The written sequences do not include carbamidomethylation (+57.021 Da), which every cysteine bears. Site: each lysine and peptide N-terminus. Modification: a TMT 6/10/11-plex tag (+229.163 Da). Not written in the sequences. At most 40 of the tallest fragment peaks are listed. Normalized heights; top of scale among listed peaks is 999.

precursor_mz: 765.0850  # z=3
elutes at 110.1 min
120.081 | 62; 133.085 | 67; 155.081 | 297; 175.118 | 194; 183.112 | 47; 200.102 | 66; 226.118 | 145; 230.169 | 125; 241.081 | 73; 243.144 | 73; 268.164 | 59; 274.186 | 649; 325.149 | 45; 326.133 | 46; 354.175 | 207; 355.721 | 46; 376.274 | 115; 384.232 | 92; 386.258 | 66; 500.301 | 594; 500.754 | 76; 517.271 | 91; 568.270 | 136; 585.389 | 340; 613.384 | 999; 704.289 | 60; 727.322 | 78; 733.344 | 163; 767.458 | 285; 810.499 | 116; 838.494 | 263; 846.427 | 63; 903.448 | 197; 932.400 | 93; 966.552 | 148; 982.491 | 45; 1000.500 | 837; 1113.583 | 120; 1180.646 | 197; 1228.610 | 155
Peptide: GVNLPGAQVDLPGLSEQDVR
ID confidence: near certain
Modifications: only the fixed ones
Intensity explained: 88%
Bond coverage: 15 of 19
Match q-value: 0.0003
Protein match: Pyruvate kinase PKLR (PKLR, P30613)
Protein positions: 251-270
Species: Homo sapiens
Neutral mass: 2292.233 Da
Residues the ladder does not order: G1-V2, P5-G6, S15-E16, Q17-D18
Ions assigned: 155.081 = int(PG), 175.118 = y1, 200.102 = int(AQ), 226.118 = int(PGA), 230.169 = intact tag, 268.164 = int(LPG), 274.186 = y2, 354.175 = int(PGAQ), 386.258 = b2, 500.301 = b3, 500.754 = y9++, 517.271 = y4, 568.270 = int(PGAQVD), 585.389 = a4, 613.384 = b4, 733.344 = y6, 767.458 = b6, 810.499 = a7, 838.494 = b7, 846.427 = y7, 903.448 = y8, 966.552 = b8, 982.491 = y9-H2O, 1000.500 = y9, 1113.583 = y10, 1180.646 = b10, 1228.610 = y11

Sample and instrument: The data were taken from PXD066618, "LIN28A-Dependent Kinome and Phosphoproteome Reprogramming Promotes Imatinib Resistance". This one is from Homo sapiens. Experimental condition: material: cells; medium: IMDM with GlutaMAX and 10% fetal bovine serum; extract: pSer/pThr phosphopeptides (Ti4+-IMAC). Proteins were cut into peptides with trypsin. The spectra come from Q Exactive Plus, and fragmentation was by HCD.